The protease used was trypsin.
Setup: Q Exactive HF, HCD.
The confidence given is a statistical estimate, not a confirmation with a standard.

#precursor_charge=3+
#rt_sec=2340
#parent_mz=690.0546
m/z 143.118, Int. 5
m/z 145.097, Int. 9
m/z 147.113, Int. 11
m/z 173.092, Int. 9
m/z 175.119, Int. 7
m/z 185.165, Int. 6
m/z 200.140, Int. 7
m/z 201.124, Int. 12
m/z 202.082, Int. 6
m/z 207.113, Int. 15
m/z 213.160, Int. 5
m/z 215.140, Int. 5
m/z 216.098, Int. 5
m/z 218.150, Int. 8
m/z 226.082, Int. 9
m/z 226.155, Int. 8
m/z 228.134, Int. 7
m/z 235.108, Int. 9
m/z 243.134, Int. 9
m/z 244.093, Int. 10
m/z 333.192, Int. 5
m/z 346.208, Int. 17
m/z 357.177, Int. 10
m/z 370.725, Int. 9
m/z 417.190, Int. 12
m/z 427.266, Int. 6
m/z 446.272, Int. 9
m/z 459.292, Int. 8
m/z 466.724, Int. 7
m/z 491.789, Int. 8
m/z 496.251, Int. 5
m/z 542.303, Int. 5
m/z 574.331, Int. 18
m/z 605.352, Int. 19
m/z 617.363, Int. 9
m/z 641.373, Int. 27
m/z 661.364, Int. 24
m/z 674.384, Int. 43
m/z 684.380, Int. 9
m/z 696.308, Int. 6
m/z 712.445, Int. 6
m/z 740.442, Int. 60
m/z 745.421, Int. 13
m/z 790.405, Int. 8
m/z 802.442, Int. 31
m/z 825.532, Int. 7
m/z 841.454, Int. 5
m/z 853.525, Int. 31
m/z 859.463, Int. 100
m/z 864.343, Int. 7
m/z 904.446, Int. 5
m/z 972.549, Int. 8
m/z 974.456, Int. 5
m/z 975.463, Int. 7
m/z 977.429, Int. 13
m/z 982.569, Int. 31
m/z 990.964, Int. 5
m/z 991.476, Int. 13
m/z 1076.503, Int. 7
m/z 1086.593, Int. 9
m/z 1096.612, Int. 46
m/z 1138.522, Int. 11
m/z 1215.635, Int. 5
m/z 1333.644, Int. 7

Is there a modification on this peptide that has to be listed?
No reportable modification.

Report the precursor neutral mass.
It is 2067.142 Da, since (m/z − 1.00728) × 3 gives that value.

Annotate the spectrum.
y1 +K (147.113), y2 +A (218.150), y3(2+) +A (145.097), y4 +G (346.208), y5 +I (459.292), y7 +GT (617.363), y8 +G (674.384), y9 +A (745.421), y10 +G (802.442), y11 +G (859.463), y12 +L (972.549), y13 +N (1086.593), y14 +E (1215.635), b5 (542.303), b6 +V (641.373), b7 +V (740.442), b7(2+) (370.725), b8 +I (853.525), b8(2+) (427.266), b9 +E (982.569), b9(2+) (491.789), b10 +N (1096.612), b11(2+) +L (605.352), y2-H2O (200.140), y2-NH3 (201.124), y11-H2O (841.454), a7 (712.445), a8 (825.532), parent-NH3(3+) (684.380), internal-VI-CO (185.165), internal-VI (213.160), internal-TI (215.140), internal-QS (216.098), internal-EN-H2O (226.082), internal-NL (228.134), internal-IE (243.134), internal-EN (244.093), internal-IEN (357.177)

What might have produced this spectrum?
RLGQSVVIENLGGAGGTIGAAK, 0.99
Probable second peptide in the scan: GETYHFELVSNESGAGITR, 3+, precursor 689.66. Ions: y1 (175.119), y4 (446.272), y6 (574.331), y7 (661.364), y8 (790.405), y9 (904.446), y10 (991.476), b9 (1076.503)